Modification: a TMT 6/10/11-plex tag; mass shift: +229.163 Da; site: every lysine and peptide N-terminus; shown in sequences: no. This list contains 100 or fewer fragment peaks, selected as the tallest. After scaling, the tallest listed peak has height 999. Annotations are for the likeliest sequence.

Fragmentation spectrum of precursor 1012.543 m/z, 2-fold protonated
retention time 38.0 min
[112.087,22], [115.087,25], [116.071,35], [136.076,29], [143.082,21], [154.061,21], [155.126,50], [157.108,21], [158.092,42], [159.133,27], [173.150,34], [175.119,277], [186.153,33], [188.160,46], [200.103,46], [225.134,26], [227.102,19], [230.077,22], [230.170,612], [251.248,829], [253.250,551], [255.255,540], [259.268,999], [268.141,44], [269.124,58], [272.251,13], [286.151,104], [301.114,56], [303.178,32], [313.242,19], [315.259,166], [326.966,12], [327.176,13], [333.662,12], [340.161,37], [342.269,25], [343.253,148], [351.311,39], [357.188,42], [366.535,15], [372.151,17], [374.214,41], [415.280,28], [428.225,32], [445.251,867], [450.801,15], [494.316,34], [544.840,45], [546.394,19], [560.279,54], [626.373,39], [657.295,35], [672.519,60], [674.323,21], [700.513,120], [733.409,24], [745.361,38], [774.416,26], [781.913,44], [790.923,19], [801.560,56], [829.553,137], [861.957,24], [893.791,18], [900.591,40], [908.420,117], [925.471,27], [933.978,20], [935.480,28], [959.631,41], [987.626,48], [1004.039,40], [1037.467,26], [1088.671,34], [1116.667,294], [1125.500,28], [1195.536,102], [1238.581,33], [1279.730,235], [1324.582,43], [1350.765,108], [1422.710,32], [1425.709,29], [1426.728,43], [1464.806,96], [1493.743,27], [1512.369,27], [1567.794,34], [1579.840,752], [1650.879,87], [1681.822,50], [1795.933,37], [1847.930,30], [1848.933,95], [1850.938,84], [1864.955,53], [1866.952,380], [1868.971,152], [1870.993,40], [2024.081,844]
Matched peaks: y1 = 175.119, y2 = 303.178, y3 = 374.214, y4 = 445.251, y5 = 560.279, y6 = 674.323, y7 = 745.361, y8 = 908.420, y9 = 1037.467, y11 = 1195.536, y12 = 1324.582, y13 = 1681.822, b1 = 343.253, b2 = 700.513, b3 = 829.553, b4 = 900.591, b5 = 987.626, b6 = 1116.667, b7 = 1279.730, b8 = 1350.765, b9 = 1464.806, b10 = 1579.840, b11 = 1650.879, y1-H2O = 157.108, y1-NH3 = 158.092, y2-NH3 = 286.151, y3-NH3 = 357.188, y4-NH3 = 428.225, y6-NH3 = 657.295, b10-NH3 2+ = 781.913, a1 = 315.259, a2 = 672.519, a3 = 801.560, a5 = 959.631, a6 = 1088.671, prec-NH3 2+ = 1004.039, prec = 2024.081, AND internal = 301.114, ANDA internal = 372.151, immonium R-NH3 = 112.087, immonium Y = 136.076, tag ion = 230.170
Assignment: IKEASEYANDAAQR (0.99)
Mods: only the fixed ones; Elemental formula: C81[13C]8H144N22[15N]2O29; Monoisotopic mass: 2023.0740 Da; Matched intensity: 54%; Protein: Uncharacterized protein (KIW84_040763, A0A9D5AKI1); Organism: Pisum sativum; Observed mass: 2023.071 Da; Order taken from the database: none

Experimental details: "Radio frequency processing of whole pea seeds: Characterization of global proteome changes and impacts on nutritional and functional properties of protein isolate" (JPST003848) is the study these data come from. The sample analysed here came from Lathyrus oleraceus subsp. oleraceus. Recorded for this sample: material: seed protein isolate. Digested with trypsin. Spectrometer: Q Exactive.